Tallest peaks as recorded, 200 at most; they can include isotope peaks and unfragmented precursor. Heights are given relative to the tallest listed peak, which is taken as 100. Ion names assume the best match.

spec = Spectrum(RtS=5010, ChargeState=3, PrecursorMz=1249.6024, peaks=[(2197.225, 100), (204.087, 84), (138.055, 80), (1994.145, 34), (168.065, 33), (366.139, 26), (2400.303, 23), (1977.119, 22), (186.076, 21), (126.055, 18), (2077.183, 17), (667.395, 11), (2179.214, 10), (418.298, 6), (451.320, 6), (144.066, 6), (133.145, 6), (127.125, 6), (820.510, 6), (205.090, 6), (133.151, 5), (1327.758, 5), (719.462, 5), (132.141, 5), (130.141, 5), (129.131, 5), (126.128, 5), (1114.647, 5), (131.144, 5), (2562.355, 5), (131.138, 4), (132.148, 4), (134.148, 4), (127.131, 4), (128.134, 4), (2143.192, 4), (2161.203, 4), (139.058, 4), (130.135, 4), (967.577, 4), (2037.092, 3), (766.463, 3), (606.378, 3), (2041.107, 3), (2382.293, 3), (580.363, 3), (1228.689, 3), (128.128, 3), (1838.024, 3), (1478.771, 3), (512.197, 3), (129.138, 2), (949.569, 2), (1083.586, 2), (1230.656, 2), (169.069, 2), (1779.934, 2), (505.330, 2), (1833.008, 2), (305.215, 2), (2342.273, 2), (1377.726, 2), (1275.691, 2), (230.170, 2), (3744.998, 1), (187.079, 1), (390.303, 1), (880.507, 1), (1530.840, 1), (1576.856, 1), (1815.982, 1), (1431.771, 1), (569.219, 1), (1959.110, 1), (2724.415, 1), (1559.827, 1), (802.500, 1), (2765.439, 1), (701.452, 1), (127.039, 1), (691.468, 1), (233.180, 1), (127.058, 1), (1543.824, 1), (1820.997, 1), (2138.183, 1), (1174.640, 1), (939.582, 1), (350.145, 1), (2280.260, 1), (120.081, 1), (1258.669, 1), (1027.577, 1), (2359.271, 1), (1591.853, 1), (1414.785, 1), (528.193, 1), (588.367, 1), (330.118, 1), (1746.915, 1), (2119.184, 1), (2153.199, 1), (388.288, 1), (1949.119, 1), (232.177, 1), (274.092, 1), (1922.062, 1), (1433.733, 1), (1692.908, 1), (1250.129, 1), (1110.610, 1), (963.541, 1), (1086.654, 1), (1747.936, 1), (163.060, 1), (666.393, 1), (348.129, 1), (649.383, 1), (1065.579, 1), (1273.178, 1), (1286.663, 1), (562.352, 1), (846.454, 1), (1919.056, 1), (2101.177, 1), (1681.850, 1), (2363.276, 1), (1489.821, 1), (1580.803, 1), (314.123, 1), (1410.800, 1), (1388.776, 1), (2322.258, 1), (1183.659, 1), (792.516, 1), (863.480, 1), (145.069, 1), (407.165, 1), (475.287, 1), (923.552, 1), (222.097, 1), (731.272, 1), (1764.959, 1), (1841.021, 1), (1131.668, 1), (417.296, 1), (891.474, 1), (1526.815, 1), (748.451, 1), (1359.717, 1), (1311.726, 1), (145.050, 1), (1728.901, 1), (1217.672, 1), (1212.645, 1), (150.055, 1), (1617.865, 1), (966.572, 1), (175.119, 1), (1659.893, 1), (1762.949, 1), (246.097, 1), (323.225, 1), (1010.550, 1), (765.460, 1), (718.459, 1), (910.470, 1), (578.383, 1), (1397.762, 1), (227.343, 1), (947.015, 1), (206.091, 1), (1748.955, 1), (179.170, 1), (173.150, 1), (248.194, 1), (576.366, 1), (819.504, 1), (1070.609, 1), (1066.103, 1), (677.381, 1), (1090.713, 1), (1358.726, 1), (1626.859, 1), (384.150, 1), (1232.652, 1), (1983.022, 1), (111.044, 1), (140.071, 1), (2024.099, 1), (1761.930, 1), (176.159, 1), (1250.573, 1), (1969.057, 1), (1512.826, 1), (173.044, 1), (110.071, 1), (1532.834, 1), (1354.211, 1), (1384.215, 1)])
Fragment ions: 2197.225 (Y1+); 204.087 (HexNAc); 138.055 (HexNAc fragment); 1994.145 (Y0+); 168.065 (HexNAc-2H2O); 366.139 (HexHexNAc); 2400.303 (Y2+); 186.076 (HexNAc-H2O); 667.395 (y3+); 418.298 (b1+); 451.320 (y1+); 144.066 (HexNAc fragment); 133.145 (reporter ion); 127.125 (reporter ion); 820.510 (b5+); 205.090 (HexNAc iso1); 133.151 (reporter ion); 1327.758 (b9+); 719.462 (b4+); 132.141 (reporter ion); 130.141 (reporter ion); 129.131 (reporter ion); 126.128 (reporter ion); 1114.647 (b7+); 131.144 (reporter ion); 2562.355 (Y3+); 131.138 (reporter ion); 132.148 (reporter ion); 134.148 (reporter ion); 127.131 (reporter ion); 128.134 (reporter ion); 139.058 (HexNAc fragment iso1); 130.135 (reporter ion); 967.577 (b6+); 766.463 (y4+); 606.378 (b3+); 580.363 (y2+); 1228.689 (b8+); 128.128 (reporter ion); 512.197 (HexHexNAcFuc); 129.138 (reporter ion); 949.569 (b6-H2O+); 169.069 (HexNAc-2H2O iso1); 505.330 (b2+); 305.215 (intact tag); 1275.691 (y8+); 187.079 (HexNAc-H2O iso1); 390.303 (a1+); 880.507 (y5+); 1576.856 (y11+); 2724.415 (Y4+); 1559.827 (y11-NH3+); 802.500 (b5-H2O+); 691.468 (a4+); 939.582 (a6+); 1086.654 (a7+); 649.383 (y3-H2O+); 562.352 (y2-H2O+); 792.516 (a5+); 145.069 (HexNAc fragment iso1); 748.451 (y4-H2O+); 206.091 (HexNAc iso2)
Interpretation: [+304.2071]-ISTLTFFNVSEK[+304.2071] plus an N-glycan near 1753 Da; its composition is open - 90%

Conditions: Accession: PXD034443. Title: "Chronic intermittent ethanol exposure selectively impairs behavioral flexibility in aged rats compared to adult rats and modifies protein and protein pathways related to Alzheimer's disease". The sample analysed here came from Rattus norvegicus. Sample conditions: material: hippocampus; time: young adult (8 weeks old at start); tmt mix: ethanol gavage and water gavage rats; fraction: 14. Digest: trypsin. The instrument was Q Exactive HF.